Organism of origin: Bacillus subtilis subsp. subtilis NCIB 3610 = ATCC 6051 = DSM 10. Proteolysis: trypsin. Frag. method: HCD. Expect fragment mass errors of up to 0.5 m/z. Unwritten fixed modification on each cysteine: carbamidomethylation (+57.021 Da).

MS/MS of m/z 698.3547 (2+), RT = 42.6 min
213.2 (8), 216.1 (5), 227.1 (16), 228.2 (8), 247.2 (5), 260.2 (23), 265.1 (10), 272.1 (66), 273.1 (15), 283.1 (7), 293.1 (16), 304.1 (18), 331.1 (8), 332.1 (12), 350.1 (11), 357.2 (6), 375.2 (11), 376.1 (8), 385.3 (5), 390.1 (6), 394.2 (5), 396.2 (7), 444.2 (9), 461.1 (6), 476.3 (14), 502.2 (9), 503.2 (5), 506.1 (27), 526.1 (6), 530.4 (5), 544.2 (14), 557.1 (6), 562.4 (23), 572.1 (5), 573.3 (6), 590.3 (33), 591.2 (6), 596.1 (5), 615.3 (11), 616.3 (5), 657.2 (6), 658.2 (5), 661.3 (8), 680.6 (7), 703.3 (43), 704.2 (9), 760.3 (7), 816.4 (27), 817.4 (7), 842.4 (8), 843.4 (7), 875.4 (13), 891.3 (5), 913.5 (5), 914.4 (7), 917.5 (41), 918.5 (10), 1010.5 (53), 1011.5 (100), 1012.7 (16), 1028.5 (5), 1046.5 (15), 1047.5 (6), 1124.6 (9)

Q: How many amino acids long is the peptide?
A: Residues: 12.

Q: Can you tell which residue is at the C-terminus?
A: Lysine, i.e. K.

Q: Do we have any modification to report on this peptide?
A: Negative.

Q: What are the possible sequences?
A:
* EGYETLLNTDLK [high, 99%]

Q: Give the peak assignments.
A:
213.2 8 unassigned
216.1 5 unassigned
227.1 16 unassigned
228.2 8 unassigned
247.2 5 unassigned
260.2 23 y(2)
265.1 10 unassigned
272.1 66 unassigned
273.1 15 unassigned
283.1 7 unassigned
293.1 16 unassigned
304.1 18 unassigned
331.1 8 unassigned
332.1 12 b(3)-H2O
350.1 11 b(3)
357.2 6 y(3)-H2O
375.2 11 y(3)
376.1 8 unassigned
385.3 5 unassigned
390.1 6 unassigned
394.2 5 unassigned
396.2 7 unassigned
444.2 9 unassigned
461.1 6 b(4)-H2O
476.3 14 y(4)
502.2 9 unassigned
503.2 5 unassigned
506.1 27 unassigned
526.1 6 unassigned
530.4 5 unassigned
544.2 14 unassigned
557.1 6 unassigned
562.4 23 unassigned
572.1 5 unassigned
573.3 6 y(5)-NH3
590.3 33 y(5)
591.2 6 y(5) isotope
596.1 5 unassigned
615.3 11 unassigned
616.3 5 unassigned
657.2 6 unassigned
658.2 5 unassigned
661.3 8 unassigned
680.6 7 unassigned
703.3 43 y(6)
704.2 9 y(6) isotope
760.3 7 unassigned
816.4 27 y(7)
817.4 7 y(7) isotope
842.4 8 unassigned
843.4 7 unassigned
875.4 13 unassigned
891.3 5 unassigned
913.5 5 unassigned
914.4 7 unassigned
917.5 41 y(8)
918.5 10 y(8) isotope
1010.5 53 unassigned
1011.5 100 unassigned
1012.7 16 unassigned
1028.5 5 y(9)-H2O
1046.5 15 y(9)
1047.5 6 y(9) isotope
1124.6 9 unassigned

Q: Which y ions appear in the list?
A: y2, y3, y4, y5, y6, y7, y8 and y9.

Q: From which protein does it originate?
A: Xylose isomerase (xylA, P0CI80), residues 198 to 209.

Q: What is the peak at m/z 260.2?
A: m/z 260.2 is assigned as y(2), that is, the last 2 residues (LK), charge 1+.